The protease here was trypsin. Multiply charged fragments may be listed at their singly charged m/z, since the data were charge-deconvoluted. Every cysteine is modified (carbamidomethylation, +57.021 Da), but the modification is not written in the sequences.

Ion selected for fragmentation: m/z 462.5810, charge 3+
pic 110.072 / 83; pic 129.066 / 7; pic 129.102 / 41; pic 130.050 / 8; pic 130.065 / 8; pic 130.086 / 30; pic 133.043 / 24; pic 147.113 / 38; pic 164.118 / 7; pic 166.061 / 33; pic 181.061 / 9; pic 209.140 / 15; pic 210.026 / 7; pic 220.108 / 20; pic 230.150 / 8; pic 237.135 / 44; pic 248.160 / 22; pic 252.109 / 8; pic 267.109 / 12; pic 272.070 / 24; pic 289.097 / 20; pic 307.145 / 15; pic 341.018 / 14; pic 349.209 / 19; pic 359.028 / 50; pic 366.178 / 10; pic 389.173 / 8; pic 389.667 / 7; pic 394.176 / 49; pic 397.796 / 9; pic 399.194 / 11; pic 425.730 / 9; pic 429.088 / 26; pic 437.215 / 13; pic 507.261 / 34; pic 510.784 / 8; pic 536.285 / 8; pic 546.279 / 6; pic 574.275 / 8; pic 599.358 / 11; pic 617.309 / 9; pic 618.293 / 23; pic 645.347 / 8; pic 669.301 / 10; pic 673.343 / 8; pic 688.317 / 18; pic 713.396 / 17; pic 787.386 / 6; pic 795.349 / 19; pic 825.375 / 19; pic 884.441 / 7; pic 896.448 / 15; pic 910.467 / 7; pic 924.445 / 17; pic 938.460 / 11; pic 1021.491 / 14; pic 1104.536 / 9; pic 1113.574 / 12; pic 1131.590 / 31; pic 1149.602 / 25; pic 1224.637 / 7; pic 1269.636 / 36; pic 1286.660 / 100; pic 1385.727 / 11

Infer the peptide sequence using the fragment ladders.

The neutral mass of the precursor (m/z 462.5810, 3+) is 1384.721 Da.

Reading from the C-terminal end, the y series starts at water plus a proton (19.018):
y1 147.113: +128.095 = K
y2 248.160: +101.047 = T
y3 349.209: +101.049 = T
y? 713.396: +364.187 = a stretch of undetermined residues
y? 1149.602: +436.206 = a stretch of undetermined residues
y? 1286.660: +137.058 = H
What is left from the last y ion to MH+: 99.07 = V

Stepping through the b ions from the N-terminus, beginning from a proton (1.007):
b2 237.135: +236.128 = tentatively H + V, order unknown
b3 366.178: +129.043 = E
b5 536.285: +170.107 = tentatively A + V, or G + L/I, order unknown
b6 673.343: +137.058 = H
b7 787.386: +114.043 = N
b8 924.445: +137.059 = H

From b 924.445, y 349.209 and the neutral mass: 113.08 = L/I

From these steps alone: VHE{170.107}HNHLTTK. I and L are not distinguished.

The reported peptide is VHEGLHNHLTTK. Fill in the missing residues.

- GL: calculated 170.106, observed 170.107
Whole peptide: calculated 1384.721 Da, measured 1384.721.

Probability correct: 0.99
Explained peaks:
y_1: 147.113
y_2: 248.160
y_3: 349.209
y_6: 713.396
y_7(2+): 425.730
y_9(2+): 510.784
y_10: 1149.602
y_11: 1286.660
b_2: 237.135
b_3: 366.178
b_5: 536.285
b_6: 673.343
b_7: 787.386
b_8: 924.445
y_1-18: 129.102
y_1-17: 130.086
y_2-18: 230.150
y_10-18: 1131.590
y_11-17: 1269.636
a_2: 209.140
a_6: 645.347
a_8: 896.448
p: 1385.727
int HN: 252.109
int HE: 267.109
int HEGL: 437.215
imm(H): 110.072